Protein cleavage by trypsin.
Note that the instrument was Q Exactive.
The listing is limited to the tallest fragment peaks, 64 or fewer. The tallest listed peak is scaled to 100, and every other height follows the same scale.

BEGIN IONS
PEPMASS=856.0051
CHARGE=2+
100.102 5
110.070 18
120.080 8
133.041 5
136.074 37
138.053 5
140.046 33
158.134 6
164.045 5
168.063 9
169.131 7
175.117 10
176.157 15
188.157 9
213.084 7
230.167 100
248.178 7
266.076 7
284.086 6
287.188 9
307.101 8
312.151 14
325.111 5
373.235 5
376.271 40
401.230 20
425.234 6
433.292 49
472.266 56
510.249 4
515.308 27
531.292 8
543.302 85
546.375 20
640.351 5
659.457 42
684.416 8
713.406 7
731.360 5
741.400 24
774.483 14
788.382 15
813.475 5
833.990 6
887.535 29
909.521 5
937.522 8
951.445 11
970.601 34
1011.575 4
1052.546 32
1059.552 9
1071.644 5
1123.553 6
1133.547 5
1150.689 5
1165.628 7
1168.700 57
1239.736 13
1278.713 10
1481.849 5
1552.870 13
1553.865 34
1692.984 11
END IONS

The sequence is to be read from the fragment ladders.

The precursor has m/z 856.0051 and charge 2+, which gives a neutral mass of 1709.996 Da.

y-ion ladder, read starting at the C-terminus, from H2O plus a proton (19.018):
y1 376.271: +357.253 = K(+229.16)
y2 433.292: +57.021 = G
y3 546.375: +113.083 = L/I
y4 659.457: +113.082 = L/I
y5 774.483: +115.026 = D
y7 970.601: +196.118 = perhaps P + V (order unknown)
y8 1071.644: +101.043 = T
y9 1168.700: +97.056 = P
y10 1239.736: +71.036 = A
Beyond the last y ion, up to the whole peptide (MH+): 471.27 = perhaps N + Q, after taking off the terminal +229.16 (order unknown)

b ions read from the N-terminal end; the starting point is a proton (1.007):
b1 287.188: +286.181 = G with the terminal +229.16
b2 401.230: +114.042 = N
b3 472.266: +71.036 = A
b4 543.302: +71.036 = A
b5 640.351: +97.049 = P
b6 741.400: +101.049 = T
b8 937.522: +196.122 = perhaps P + V (order unknown)
b9 1052.546: +115.024 = D
b10 1165.628: +113.082 = L/I
b11 1278.713: +113.085 = L/I
Gap from the last b ion to MH+ - H2O: 414.28 = perhaps G + K(+229.16) (order unknown)

What the steps support is [TMT6plex]-GNAAPT<196.122>DLLGK[TMT6plex]; they leave the rest open. Each L may be isoleucine.

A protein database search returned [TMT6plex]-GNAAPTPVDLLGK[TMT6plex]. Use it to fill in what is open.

196.122 Da is PV, whose residues add up to 196.121.
Calculated mass 1710.008 Da; observed 1709.996 Da.

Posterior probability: 99%
Fragment assignments:
376.271  y1
433.292  y2
546.375  y3
659.457  y4
774.483  y5
970.601  y7
1071.644  y8
1168.700  y9
1239.736  y10
287.188  b1
401.230  b2
472.266  b3
543.302  b4
640.351  b5
741.400  b6
937.522  b8
1052.546  b9
1165.628  b10
1278.713  b11
1150.689  y9-H2O
373.235  a2
515.308  a4
713.406  a6
909.521  a8
312.151  PVD internal
425.234  PVDL internal
510.249  PTPVD internal
230.167  whole tag